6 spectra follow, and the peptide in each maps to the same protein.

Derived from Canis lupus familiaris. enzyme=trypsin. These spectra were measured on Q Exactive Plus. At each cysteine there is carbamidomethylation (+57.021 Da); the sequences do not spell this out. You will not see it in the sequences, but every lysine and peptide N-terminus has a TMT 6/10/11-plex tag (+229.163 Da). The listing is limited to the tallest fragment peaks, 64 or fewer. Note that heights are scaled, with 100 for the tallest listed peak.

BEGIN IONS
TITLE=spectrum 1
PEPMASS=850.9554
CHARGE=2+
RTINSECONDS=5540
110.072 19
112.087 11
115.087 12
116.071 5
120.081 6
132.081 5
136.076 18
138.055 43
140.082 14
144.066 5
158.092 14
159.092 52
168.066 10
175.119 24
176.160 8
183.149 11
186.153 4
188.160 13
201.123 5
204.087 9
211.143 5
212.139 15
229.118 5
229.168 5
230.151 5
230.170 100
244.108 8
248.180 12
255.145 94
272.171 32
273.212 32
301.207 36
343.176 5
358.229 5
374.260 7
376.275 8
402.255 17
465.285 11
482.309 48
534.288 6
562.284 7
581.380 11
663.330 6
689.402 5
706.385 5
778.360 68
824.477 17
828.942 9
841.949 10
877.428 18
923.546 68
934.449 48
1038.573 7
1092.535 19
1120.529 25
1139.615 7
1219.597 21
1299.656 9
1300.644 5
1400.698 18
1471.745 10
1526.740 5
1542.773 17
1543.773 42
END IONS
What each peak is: y1 +R at 175.119 | y2 +P at 272.171 | y4 +PL at 482.309 | y5 +V at 581.380 | y7 +GW at 824.477 | y8 +V at 923.546 | y9 +D at 1038.573 | y10 +T at 1139.615 | y11 +C at 1299.656 | y12 +T at 1400.698 | b1 +A at 301.207 | b2 +T at 402.255 | b3 +C at 562.284 | b4 +T at 663.330 | b5 +D at 778.360 | b6 +V at 877.428 | b7 +G at 934.449 | b8 +W at 1120.529 | b9 +V at 1219.597 | y1-NH3 at 158.092 | y2-NH3 at 255.145 | y4-NH3 at 465.285 | a1 at 273.212 | a2 at 374.260 | a3 at 534.288 | a8 at 1092.535 | parent-H2O++ at 841.949 | internal PL-CO at 183.149 | internal PL at 211.143 | internal GW at 244.108 | internal VGW at 343.176 | imm R-NH3 at 112.087 | imm W at 159.092 | whole tag at 230.170
Plausible peptides:
1) ATCTDVGWVPLPR (prob. 0.99)

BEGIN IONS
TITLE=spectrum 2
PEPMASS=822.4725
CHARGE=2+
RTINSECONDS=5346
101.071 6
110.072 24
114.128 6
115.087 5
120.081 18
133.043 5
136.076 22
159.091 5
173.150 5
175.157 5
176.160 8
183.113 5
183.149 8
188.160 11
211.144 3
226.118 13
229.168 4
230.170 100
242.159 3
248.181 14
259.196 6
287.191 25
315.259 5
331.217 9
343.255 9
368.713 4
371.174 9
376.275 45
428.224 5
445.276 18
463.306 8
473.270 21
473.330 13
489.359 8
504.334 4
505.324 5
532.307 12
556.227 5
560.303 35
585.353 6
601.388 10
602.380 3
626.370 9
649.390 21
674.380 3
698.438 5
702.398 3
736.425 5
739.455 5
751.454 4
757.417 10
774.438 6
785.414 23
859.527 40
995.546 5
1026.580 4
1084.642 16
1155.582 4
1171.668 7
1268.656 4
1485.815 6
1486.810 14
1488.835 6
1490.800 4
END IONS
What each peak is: y1 +K at 376.275 | y2 +I at 489.359 | y3 +C at 649.390 | y5 +PI at 859.527 | y7 +PQ at 1084.642 | y8 +S at 1171.668 | b1 +G at 287.191 | b2 +W at 473.270 | b3 +S at 560.303 | b5 +PQ at 785.414 | b7 +PI at 995.546 | b8 +C at 1155.582 | b9 +I at 1268.656 | a1 at 259.196 | a2 at 445.276 | a3 at 532.307 | a5 at 757.417 | internal PI-CO at 183.149 | internal PI at 211.144 | internal PQ at 226.118 | internal WSP at 371.174 | imm Q at 101.071 | imm C(cam) at 133.043 | imm W at 159.091 | whole tag at 230.170
Plausible peptides:
1) GWSPQPICIK (prob. 0.99)

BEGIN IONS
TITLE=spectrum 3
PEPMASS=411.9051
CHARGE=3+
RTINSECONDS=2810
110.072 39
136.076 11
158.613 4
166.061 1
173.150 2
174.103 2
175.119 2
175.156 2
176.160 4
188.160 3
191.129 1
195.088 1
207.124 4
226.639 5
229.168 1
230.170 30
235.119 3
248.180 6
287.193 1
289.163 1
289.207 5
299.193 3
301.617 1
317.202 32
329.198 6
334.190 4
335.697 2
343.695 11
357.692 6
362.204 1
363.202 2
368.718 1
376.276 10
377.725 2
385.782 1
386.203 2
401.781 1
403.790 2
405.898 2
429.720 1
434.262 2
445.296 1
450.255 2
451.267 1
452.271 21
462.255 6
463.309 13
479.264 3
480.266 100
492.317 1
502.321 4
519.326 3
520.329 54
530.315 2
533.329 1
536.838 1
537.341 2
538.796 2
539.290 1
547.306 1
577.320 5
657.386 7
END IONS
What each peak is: y1 +K at 376.276 | y2 +S at 463.309 | y3 +G at 520.329 | y4 +H at 657.386 | y4++ at 329.198 | y5++ +P at 377.725 | b1 +S at 317.202 | b2 +Y at 480.266 | b3 +P at 577.320 | b4++ +H at 357.692 | b5++ +G at 386.203 | b6++ +S at 429.720 | y2-H2O at 445.296 | y3-H2O at 502.321 | y5-H2O++ at 368.718 | y6-H2O++ at 450.255 | b2-H2O at 462.255 | a1 at 289.207 | a2 at 452.271 | parent-H2O+++ at 405.898 | internal HG at 195.088 | internal PH-CO at 207.124 | internal PH at 235.119 | imm H at 110.072 | imm Y at 136.076 | whole tag at 230.170
Plausible peptides:
1) SYPHGSK (prob. 0.99)

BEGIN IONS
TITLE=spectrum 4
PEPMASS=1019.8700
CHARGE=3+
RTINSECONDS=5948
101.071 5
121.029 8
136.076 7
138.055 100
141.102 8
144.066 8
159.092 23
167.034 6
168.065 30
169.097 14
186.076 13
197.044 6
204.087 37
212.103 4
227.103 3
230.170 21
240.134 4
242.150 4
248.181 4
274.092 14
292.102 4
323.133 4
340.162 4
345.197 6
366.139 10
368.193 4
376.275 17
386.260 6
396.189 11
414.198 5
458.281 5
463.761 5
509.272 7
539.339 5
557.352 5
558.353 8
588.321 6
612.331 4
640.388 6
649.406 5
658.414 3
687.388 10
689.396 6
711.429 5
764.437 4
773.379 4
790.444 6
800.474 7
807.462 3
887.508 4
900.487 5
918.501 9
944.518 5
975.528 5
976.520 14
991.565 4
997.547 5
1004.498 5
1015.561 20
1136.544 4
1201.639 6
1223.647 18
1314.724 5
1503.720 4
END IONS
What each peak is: y1 +K at 376.275 | y2 +Y at 539.339 | y3 +T at 640.388 | y4 +A at 711.429 | y7 +GTQ at 997.547 | y9 +PE at 1223.647 | y9++ at 612.331 | b3 +ETQ at 588.321 | b4 +V at 687.388 | b5 +L at 800.474 | b6 +S at 887.508 | b7 +G at 944.518 | b8 +A at 1015.561 | b9 +W at 1201.639 | b10 +L at 1314.724 | imm Q at 101.071 | imm Y at 136.076 | imm W at 159.092 | whole tag at 230.170
Plausible peptides:
1) ETQVLSGAWLQQTYPEGTQATYK (prob. 0.99)

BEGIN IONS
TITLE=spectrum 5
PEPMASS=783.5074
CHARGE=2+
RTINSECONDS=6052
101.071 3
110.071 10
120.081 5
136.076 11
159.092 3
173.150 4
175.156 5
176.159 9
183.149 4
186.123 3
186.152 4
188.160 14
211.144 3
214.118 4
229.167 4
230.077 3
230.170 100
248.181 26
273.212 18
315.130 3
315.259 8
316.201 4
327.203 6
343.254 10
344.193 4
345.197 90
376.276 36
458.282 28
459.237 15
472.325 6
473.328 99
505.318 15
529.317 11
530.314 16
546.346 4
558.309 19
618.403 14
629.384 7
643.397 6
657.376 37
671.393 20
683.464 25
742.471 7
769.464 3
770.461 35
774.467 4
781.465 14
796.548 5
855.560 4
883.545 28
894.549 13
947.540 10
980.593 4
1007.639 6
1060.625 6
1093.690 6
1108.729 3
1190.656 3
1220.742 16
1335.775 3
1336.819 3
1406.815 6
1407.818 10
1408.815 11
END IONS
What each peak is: y1 +K at 376.276 | y2 +P at 473.328 | y4 +PI at 683.464 | y5 +L at 796.548 | y8 +AQL at 1108.729 | b1 +I at 343.254 | b2 +D at 458.282 | b3 +A at 529.317 | b4 +Q at 657.376 | b5 +L at 770.461 | b6 +L at 883.545 | b7 +P at 980.593 | b8 +I at 1093.690 | a1 at 315.259 | a4 at 629.384 | a5 at 742.471 | internal DAQ at 315.130 | imm Q at 101.071 | whole tag at 230.170
Plausible peptides:
1) IDAQLLPIPK (prob. 0.99)

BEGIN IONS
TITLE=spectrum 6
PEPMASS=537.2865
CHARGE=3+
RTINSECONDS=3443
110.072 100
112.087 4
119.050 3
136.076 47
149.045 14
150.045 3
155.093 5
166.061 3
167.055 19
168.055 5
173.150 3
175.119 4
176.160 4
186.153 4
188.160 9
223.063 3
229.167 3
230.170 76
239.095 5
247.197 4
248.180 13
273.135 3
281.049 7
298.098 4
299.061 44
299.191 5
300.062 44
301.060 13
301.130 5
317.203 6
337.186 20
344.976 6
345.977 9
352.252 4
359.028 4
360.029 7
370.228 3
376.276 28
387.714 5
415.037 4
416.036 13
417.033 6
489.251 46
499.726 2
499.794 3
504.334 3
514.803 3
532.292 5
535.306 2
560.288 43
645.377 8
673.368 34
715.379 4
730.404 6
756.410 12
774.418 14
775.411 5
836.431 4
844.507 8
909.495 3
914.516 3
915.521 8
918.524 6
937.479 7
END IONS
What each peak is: y1 +K at 376.276 | y3++ +HC at 337.186 | y4 +Y at 836.431 | b1 +S at 317.203 | b3 +GD at 489.251 | b4 +A at 560.288 | b5 +I at 673.368 | b6 +T at 774.418 | b7 +Y at 937.479 | b6-H2O at 756.410 | a4 at 532.292 | a5 at 645.377 | internal YH-CO at 273.135 | internal HC at 298.098 | internal YH at 301.130 | imm H at 110.072 | imm Y at 136.076 | whole tag at 230.170
Plausible peptides:
1) SGDAITYHCK (prob. 0.99)

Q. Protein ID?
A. Complement factor H (CFH, A0A8C0S2A6).

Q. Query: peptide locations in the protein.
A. ETQVLSGAWLQQTYPEGTQATYK (29-51), SGDAITYHCK (286-295), ATCTDVGWVPLPR (307-319), GWSPQPICIK (495-504), IDAQLLPIPK (570-579), SYPHGSK (894-900).

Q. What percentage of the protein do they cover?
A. The protein has 1233 residues and they cover 73 of them (6%).